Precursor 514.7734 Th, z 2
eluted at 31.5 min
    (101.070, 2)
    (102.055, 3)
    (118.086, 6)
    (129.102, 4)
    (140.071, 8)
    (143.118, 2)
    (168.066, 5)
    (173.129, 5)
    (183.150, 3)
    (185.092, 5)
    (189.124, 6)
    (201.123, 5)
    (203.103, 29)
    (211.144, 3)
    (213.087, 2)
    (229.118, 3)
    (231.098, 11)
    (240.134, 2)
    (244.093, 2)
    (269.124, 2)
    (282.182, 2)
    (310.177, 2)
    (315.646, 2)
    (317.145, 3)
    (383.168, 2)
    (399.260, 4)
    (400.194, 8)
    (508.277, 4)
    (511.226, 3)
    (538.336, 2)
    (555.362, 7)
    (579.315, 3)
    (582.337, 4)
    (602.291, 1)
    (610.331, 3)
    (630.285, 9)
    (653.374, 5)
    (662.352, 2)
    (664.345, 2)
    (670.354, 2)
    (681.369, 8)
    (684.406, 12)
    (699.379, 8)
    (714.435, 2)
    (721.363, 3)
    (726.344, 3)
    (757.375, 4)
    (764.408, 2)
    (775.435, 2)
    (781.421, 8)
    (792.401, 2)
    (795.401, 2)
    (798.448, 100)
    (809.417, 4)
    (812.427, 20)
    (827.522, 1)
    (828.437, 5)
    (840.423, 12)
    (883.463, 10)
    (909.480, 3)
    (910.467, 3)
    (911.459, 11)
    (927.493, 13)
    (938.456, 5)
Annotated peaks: imm E at 102.055; y1 at 118.086; int(PL-28) at 183.150; y2 at 189.124; a2 at 203.103; int(PL) at 211.144; b2-18 at 213.087; b2 at 231.098; int(EN) at 244.093; int(PLA) at 282.182; b5(2+) at 315.646; a3 at 317.145; y4 at 399.260; int(NER) at 400.194; y5-17 at 538.336; y5 at 555.362; a5 at 602.291; b5 at 630.285; y6 at 684.406; y7-17 at 781.421; y7 at 798.448; a7 at 812.427; b7 at 840.423; a8 at 883.463; y8-18 at 909.480; y8-17 at 910.467; b8 at 911.459; y8 at 927.493
Peptide call: TENERPLAV - firm
Modifications: none | Molecular formula: C43H73N13O16 | Calculated mass: 1027.5298 Da | Precursor error: +2.4 ppm | Matched intensity: 70% | Protein match: GRAM domain-containing protein 4 (GRAMD4, Q6IC98) | Species: Homo sapiens | Neutral mass: 1027.532 Da

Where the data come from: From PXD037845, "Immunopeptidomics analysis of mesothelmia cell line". Sample organism: Homo sapiens. There was no protease digestion in this experiment. Source instrument: Orbitrap Fusion.